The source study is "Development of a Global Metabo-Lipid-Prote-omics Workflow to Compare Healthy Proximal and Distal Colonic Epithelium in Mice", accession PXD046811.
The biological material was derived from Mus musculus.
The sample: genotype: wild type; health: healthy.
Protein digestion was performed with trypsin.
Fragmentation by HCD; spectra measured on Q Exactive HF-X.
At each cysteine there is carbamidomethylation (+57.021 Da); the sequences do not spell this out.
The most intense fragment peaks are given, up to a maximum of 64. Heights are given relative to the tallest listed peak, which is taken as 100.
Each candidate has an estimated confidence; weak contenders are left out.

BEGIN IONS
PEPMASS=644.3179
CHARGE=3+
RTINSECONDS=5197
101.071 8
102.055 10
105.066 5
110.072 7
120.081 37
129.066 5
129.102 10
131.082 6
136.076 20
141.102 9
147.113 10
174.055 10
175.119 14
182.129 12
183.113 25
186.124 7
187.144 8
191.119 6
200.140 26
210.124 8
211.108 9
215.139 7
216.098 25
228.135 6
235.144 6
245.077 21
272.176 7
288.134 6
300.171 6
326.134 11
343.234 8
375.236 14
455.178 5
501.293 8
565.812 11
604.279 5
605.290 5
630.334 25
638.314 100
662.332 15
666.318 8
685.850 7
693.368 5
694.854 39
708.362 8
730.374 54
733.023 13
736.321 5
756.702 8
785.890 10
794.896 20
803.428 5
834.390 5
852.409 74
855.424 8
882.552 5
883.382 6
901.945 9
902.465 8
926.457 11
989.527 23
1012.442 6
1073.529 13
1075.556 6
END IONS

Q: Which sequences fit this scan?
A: QVDEAEEEIERLDSLR
Match confidence: 99%

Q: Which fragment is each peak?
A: 101.071 a1; 102.055 imm(E); 175.119 y1; 200.140 a2; 210.124 b2-H2O; 211.108 b2-NH3; 228.135 b2; 245.077 DE internal; 326.134 b3-NH3; 375.236 y3; 455.178 b4-NH3; 501.293 y8++; 565.812 y9++; 630.334 y10++; 638.314 precursor-H2O+++; 685.850 y11-H2O++; 694.854 y11++; 730.374 y12++; 785.890 y13-H2O++; 794.896 y13++; 852.409 y14++; 901.945 y15++

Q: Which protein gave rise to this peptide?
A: Cingulin (Cgn, P59242), residues 1101 to 1116.

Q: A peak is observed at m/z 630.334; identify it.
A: m/z 630.334 represents y10++, namely the last 10 residues (EEIERLDSLR), charge 2+.

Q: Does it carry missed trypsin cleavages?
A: 1, after R11.